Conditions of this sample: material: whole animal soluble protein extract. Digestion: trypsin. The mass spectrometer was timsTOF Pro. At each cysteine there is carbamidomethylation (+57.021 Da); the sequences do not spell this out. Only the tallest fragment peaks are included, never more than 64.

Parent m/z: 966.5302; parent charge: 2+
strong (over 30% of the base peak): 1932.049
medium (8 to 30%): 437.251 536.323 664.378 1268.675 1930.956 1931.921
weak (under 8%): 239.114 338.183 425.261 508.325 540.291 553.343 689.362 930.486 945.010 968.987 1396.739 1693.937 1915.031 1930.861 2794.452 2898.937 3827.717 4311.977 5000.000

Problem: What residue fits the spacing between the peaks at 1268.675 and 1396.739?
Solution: The residue mass of glutamine (Q) is 128.059, which matches the gap of 128.064.

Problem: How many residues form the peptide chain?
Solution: Number of residues: 17.

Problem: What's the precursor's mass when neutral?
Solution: Subtract 1.00728 from the m/z and multiply the result by 2: 1931.046 Da.

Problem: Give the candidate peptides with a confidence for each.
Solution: THVVVQPIQGSFVDHLR
Match probability: 99%
Lower-ranked matches: nothing close

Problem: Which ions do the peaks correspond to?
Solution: 239.114 b2 | 338.183 b3 | 425.261 y3 | 437.251 b4 | 508.325 a5 | 536.323 b5 | 540.291 y4 | 664.378 b6 | 930.486 y8 | 1268.675 y11 | 1396.739 y12 | 1693.937 y15 | 1932.049 precursor

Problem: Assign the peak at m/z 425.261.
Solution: The ion observed at m/z 425.261 is y3. It represents the last 3 residues (HLR), charge 1+.

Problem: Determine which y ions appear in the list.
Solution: y3, y4, y8, y11, y12 and y15.

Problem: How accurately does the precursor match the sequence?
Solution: We calculate m/z 966.5261, so the error is +4.2 ppm.